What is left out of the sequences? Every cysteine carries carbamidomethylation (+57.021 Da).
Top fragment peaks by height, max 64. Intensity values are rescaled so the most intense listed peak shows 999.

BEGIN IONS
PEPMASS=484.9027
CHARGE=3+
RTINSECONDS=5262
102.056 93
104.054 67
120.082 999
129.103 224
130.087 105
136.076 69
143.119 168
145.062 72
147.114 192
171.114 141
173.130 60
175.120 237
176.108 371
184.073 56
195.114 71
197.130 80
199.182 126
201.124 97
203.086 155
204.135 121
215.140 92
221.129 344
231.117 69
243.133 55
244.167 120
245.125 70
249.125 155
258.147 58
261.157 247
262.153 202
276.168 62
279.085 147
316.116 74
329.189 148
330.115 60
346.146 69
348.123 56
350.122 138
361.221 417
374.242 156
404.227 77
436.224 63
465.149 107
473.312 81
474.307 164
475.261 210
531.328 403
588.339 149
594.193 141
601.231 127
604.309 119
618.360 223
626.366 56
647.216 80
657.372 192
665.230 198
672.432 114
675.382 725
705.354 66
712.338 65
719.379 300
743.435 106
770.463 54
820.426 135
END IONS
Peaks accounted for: 175.120: y1 +R; 262.153: y2 +S; 361.221: y3 +V; 474.307: y4 +L; 531.328: y5 +G; 618.360: y6 +S; 675.382: y7 +G; 279.085: b2 +M(ox)M; 350.122: b3 +A; 465.149: b4 +D; 594.193: b5 +E; 665.230: b6 +A; 245.125: y2-NH3; 657.372: y7-H2O; 329.189: y7-H2O 2+; 770.463: y8-H2O; 601.231: b6-CH4SO; 647.216: b6-H2O; 258.147: int(LGS); 316.116: int(ADE); 102.056: Imm-E; 104.054: Imm-M
Sequences that fit:
1) M(ox)MADEALGSGLVSR, 0.70
2) MM(ox)ADEALGSGLVSR, 0.25
The doubt is over which residue is modified.
Protein match: Delta(3,5)-Delta(2,4)-dienoyl-CoA isomerase, mitochondrial (ECH1, Q13011)
Location: 232-245
Protein's organism: Homo sapiens

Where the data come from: Sample organism: Homo sapiens. Experimental condition: method: Q Exactive, LC-MS/MS. The sample was digested using trypsin. The spectra were recorded with HCD fragmentation.